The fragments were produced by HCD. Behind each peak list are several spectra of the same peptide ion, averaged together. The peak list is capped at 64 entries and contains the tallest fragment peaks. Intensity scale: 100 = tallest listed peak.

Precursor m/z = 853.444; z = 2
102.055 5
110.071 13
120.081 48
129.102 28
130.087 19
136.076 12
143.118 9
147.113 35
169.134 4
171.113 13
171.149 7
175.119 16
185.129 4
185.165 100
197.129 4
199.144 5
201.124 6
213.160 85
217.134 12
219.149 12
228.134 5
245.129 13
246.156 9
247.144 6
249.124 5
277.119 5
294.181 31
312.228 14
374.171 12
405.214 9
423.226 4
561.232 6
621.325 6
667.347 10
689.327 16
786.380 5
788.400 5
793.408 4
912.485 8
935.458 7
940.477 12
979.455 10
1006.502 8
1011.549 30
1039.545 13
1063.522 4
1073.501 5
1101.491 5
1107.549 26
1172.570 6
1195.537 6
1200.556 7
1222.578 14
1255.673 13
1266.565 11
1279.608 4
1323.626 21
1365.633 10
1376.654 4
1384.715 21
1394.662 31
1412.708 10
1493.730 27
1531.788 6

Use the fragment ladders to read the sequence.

The 2+ precursor ion, m/z 853.444, has neutral mass 1704.873 Da.

y ions: C-terminus first, starting mass water plus a proton (19.018):
y1 147.113: +128.095 = K
y2 294.181: +147.068 = F
y 689.327: +395.146 = a gap, not read here
y 788.400: +99.073 = V
y 935.458: +147.058 = F
y 1006.502: +71.044 = A
y 1107.549: +101.047 = T
y 1222.578: +115.029 = D
y 1323.626: +101.048 = T
y 1394.662: +71.036 = A
y 1493.730: +99.068 = V
Final y -> MH+: 212.15 = possibly L/I + V

We read the b series from the N-terminus, starting from a proton (1.007):
b2 213.160: +212.153 = possibly L/I + V
b3 312.228: +99.068 = V
b 1412.708: +1100.480 = a gap, not read here
From the end of the b ladder to the whole peptide (MH+, less water): 275.16 = possibly F + K

Sequence with mass gaps: <212.153>VATDTAFV<395.146>FK.

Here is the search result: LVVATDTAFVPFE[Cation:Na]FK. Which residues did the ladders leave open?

212.153: LV, 212.152 by calculation
395.146: PFE[Cation:Na], 395.146 by calculation
The peptide's calculated mass is 1704.874 Da.

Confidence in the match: firm, 99%
Assigned peaks: 147.11 -> y1 | 294.18 -> y2 | 689.33 -> y5 | 788.40 -> y6 | 935.46 -> y7 | 1006.50 -> y8 | 1107.55 -> y9 | 1222.58 -> y10 | 1323.63 -> y11 | 1394.66 -> y12 | 1493.73 -> y13 | 213.16 -> b2 | 312.23 -> b3 | 1412.71 -> b13 | 129.10 -> y1-H2O | 130.09 -> y1-NH3 | 1376.65 -> y12-H2O | 185.17 -> a2 | 1384.72 -> a13 | 143.12 -> VA-CO internal | 169.13 -> VP-CO internal | 171.11 -> VA internal | 171.15 -> VV-CO internal | 197.13 -> VP internal | 199.14 -> VV internal | 217.13 -> PF-CO internal | 219.15 -> FV-CO internal | 245.13 -> PF internal | 247.14 -> FV internal | 120.08 -> Imm-F